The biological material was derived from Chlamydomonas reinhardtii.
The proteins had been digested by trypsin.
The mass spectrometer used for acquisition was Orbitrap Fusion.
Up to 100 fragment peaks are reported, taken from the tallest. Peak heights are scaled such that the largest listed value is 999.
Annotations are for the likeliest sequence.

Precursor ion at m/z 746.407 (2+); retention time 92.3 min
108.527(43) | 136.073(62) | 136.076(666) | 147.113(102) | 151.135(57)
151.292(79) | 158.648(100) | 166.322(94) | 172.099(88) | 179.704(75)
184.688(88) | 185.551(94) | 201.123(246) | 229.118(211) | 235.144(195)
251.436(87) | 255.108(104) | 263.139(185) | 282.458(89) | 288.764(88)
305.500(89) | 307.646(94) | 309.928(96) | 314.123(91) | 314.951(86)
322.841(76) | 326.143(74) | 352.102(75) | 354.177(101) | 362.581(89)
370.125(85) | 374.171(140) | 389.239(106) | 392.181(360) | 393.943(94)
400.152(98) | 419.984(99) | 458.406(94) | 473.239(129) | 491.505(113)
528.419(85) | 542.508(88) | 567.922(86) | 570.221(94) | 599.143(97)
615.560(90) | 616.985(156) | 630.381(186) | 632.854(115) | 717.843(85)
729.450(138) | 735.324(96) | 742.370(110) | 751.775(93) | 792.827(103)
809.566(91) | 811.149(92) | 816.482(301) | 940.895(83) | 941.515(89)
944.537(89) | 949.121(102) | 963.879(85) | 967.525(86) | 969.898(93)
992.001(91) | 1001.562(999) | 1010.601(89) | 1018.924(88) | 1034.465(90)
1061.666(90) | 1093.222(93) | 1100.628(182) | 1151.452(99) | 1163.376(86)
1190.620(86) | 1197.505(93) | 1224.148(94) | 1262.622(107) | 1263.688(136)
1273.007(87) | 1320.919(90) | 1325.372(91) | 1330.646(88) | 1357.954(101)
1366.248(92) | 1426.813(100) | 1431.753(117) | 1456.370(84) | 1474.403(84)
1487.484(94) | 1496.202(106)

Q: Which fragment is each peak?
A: imm Y 136.08, y(1) 147.11, a(2) 201.12, b(2) 229.12, b(3)-H2O 374.17, y(3) 389.24, b(3) 392.18, b(4)-H2O 473.24, y(5) 630.38, y(6) 729.45, y(7) 816.48, y(8) 944.54, y(9) 1001.56, y(10) 1100.63, y(11) 1263.69

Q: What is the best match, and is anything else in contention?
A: EVYVGQSVIQELK
P(correct): 99%

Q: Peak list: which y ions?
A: y1, y3, y5, y6, y7, y8, y9, y10 and y11.